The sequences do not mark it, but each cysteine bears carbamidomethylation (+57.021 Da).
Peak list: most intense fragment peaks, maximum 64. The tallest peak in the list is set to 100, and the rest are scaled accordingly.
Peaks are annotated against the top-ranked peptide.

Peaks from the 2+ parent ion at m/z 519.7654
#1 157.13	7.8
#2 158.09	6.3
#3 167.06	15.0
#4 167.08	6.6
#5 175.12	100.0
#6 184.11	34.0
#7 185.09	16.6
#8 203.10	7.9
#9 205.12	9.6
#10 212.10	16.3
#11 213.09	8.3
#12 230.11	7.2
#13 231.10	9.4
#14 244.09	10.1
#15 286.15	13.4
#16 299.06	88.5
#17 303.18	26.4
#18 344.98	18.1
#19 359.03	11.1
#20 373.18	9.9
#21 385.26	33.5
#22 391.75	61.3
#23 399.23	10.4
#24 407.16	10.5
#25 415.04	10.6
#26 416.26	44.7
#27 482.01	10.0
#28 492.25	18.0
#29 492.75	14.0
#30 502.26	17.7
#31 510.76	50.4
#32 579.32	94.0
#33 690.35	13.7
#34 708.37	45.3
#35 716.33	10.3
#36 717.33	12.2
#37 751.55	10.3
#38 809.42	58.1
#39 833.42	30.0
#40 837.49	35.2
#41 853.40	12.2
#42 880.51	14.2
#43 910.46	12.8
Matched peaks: 175.12: y1, 303.18: y2, 416.26: y3, 579.32: y4, 708.37: y5, 809.42: y6, 910.46: y7, 230.11: b2, 158.09: y1-NH3, 286.15: y2-NH3, 399.23: y3-NH3, 212.10: b2-H2O, 213.09: b2-NH3, 510.76: p-H2O²⁺, 185.09: internal TT-H2O, 203.10: internal TT, 231.10: internal TE
Sequence: QTTEYLQR (secure)
Monoisotopic mass: 1037.5142 Da; Precursor mass error: +2.0 ppm; Share of listed intensity explained: 50%; Bonds covered: 7 of 7; Taxon: Pseudomonas aeruginosa; Order not fixed by the main ion series: none

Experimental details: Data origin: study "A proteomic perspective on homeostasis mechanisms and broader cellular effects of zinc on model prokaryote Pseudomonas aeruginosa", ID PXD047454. Organism: Pseudomonas aeruginosa PAO1. Sample details: material: cells; medium: M9 minimal medium; time: 16 h (mid-log phase). The proteins had been digested by trypsin. MS/MS acquired on Q Exactive.